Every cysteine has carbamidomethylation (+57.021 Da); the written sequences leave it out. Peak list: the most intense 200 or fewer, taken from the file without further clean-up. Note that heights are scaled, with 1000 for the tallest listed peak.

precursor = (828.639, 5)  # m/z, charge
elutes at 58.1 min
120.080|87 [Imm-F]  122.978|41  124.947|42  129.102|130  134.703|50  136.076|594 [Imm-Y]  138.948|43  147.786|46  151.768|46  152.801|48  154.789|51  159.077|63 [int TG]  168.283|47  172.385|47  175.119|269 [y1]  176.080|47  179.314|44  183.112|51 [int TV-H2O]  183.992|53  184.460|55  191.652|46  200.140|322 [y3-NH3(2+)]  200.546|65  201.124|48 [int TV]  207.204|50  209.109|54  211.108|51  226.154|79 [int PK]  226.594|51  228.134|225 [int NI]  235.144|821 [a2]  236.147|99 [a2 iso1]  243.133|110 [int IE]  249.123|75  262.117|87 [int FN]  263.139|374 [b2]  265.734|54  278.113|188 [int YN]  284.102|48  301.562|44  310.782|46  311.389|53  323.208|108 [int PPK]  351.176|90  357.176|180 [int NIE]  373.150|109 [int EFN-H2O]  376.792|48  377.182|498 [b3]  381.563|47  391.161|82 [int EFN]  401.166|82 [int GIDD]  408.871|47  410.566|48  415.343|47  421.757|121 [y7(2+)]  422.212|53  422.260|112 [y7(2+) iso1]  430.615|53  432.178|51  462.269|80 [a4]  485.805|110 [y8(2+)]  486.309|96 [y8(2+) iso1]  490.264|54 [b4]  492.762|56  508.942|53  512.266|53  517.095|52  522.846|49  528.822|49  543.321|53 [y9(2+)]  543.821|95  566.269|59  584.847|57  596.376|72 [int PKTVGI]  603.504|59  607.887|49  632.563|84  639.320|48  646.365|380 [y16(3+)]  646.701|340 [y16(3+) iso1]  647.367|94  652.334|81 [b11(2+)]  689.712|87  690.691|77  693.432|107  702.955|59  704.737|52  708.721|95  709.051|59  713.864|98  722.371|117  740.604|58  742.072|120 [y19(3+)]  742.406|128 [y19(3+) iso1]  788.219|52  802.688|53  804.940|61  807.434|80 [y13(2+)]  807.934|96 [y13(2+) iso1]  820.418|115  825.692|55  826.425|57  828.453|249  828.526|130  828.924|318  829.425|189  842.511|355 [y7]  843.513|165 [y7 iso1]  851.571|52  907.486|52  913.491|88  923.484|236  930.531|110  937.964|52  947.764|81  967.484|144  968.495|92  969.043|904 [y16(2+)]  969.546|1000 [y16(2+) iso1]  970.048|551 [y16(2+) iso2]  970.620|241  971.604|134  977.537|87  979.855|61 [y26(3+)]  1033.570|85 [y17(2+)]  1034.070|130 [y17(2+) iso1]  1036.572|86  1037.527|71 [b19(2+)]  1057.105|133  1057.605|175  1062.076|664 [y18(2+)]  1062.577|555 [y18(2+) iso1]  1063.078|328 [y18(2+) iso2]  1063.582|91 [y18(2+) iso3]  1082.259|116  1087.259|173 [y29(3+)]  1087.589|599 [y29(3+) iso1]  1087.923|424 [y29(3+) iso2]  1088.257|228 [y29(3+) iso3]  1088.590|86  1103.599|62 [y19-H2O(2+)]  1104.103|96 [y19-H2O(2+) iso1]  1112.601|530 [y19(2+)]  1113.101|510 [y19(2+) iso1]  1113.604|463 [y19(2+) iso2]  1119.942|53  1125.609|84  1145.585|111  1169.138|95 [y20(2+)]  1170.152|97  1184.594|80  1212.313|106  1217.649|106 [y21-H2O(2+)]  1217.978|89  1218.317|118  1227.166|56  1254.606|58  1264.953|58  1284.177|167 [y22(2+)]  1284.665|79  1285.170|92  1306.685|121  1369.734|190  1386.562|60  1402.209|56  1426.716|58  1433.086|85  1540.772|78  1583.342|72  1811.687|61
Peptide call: VYNIEFNPPKTVGIDDLTGEPLIQREDDKPETVIKR (90%)
Elemental formula: C184H296N48O60; Calculated mass: 4138.1586 Da; Protein match: GTP:AMP phosphotransferase AK3, mitochondrial (AK3, Q9UIJ7); Residues: 137-172; Observed mass: 4138.159 Da

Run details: This one is from Homo sapiens. The sample: clinical group: histologically normal; time: fetal; material: ovary; extract: basic reversed-phase peptide fractionation; method: basic reversed-phase fractionation, LTQ Orbitrap Elite; fraction: 19. The sample was digested using trypsin. Acquired with HCD fragmentation.